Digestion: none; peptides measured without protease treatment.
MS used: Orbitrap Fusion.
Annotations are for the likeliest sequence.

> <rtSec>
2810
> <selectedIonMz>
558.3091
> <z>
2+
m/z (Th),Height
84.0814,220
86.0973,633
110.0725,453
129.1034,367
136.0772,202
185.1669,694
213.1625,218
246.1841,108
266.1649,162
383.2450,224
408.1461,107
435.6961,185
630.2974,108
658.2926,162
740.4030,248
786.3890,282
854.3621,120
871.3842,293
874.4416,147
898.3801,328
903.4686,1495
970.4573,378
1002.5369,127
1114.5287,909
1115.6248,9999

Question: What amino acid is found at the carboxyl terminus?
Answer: Valine, V.

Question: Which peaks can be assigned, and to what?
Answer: y2 (246.1841); y3 (383.2450); y6 (740.4030); y7 (903.4686); y8 (1002.5369); b2 (213.1625); a2 (185.1669); precursor (1115.6248); internal YDE (408.1461); imm. K-NH3 (84.0814); imm. L/I (86.0973); imm. H (110.0725); imm. Y (136.0772)

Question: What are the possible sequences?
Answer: LVYDELHKV
Chance of being right: 99%

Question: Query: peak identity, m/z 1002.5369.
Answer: That peak, m/z 1002.5369, is y8: the last 8 residues (VYDELHKV), charge 1+.

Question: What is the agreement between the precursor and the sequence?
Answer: +1.2 ppm, based on a calculated m/z of 558.3084.

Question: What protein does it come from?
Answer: Muskelin (MKLN1, Q9UL63), residues 589 to 597.